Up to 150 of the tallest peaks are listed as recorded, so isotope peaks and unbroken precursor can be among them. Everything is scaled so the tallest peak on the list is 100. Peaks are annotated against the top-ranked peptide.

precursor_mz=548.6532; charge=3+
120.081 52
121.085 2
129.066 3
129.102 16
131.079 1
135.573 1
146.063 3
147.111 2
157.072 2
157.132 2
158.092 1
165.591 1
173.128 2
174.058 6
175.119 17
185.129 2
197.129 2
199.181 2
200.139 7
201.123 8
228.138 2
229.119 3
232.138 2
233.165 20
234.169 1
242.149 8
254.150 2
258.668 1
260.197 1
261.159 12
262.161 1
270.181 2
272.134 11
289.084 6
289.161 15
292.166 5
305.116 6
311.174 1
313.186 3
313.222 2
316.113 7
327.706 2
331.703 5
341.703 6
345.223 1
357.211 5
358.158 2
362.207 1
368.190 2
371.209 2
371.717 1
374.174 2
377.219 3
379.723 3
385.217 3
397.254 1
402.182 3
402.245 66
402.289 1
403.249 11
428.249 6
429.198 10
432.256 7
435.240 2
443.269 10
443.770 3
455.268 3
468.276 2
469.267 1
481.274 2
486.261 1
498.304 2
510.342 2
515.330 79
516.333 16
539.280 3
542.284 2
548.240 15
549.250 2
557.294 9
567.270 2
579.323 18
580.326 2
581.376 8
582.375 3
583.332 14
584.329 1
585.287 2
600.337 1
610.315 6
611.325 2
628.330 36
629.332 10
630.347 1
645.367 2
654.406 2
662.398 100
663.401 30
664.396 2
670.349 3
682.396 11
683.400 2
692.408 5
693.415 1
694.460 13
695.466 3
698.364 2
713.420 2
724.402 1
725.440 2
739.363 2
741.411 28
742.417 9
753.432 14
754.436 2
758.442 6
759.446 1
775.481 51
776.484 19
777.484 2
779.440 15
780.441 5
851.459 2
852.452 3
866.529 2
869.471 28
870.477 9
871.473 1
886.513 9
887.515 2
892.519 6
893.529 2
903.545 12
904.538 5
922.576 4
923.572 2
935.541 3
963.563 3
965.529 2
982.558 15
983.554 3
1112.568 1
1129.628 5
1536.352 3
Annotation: 175.119 y1 +R, 289.161 y2 +N, 402.245 y3 +L, 515.330 y4 +L, 662.398 y5 +F, 331.703 y5^2, 775.481 y6 +L, 903.545 y7 +Q, 200.139 b2 +AK, 313.222 b3 +L, 428.249 b4 +D, 557.294 b5 +E, 628.330 b6 +A, 741.411 b7 +L, 371.209 b7^2, 869.471 b8 +Q, 435.240 b8^2, 982.558 b9 +L, 1129.628 b10 +F, 158.092 y1-NH3, 272.134 y2-NH3, 385.217 y3-NH3, 498.304 y4-NH3, 645.367 y5-NH3, 886.513 y7-NH3, 600.337 y10-NH3^2, 539.280 b5-H2O, 610.315 b6-H2O, 362.207 b7-H2O^2, 851.459 b8-H2O, 852.452 b8-NH3, 965.529 b9-NH3, 713.420 a7, 157.132 internal AL-CO, 185.129 internal AL, 201.123 internal LD-CO, 229.119 internal LD, 233.165 internal LF-CO, 242.149 internal LQ, 261.159 internal LF, 313.186 internal ALQ, 316.113 internal DEA, 357.211 internal KLD, 358.158 internal LDE, 429.198 internal LDEA, 120.081 imm. F, 121.085 imm. F iso1, 234.169 internal LF-CO iso1, 262.161 internal LF iso1, 403.249 y3 iso1, 516.333 y4 iso1, 629.332 b6 iso1, 663.401 y5 iso1, 742.417 b7 iso1, 776.484 y6 iso1, 777.484 y6 iso2, 870.477 b8 iso1, 871.473 b8 iso2, 887.515 y7-NH3 iso1, 983.554 b9 iso1
Interpretation: AKLDEALQLFLLNR [confident, 98%]
Modifications: none
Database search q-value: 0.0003
Protein: Spectrin beta chain (PSYICH_LOCUS1264, A0A9P0CIG6)
Taxon: Psylliodes chrysocephalus

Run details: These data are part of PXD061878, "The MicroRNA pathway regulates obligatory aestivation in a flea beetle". The sample originates from Psylliodes chrysocephalus. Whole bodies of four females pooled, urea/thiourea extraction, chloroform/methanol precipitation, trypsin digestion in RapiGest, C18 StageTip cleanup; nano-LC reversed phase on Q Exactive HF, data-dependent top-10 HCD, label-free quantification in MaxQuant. Recorded for this sample: material: whole body, adult females (pool of 4). Proteolytic enzyme: trypsin. These are HCD spectra.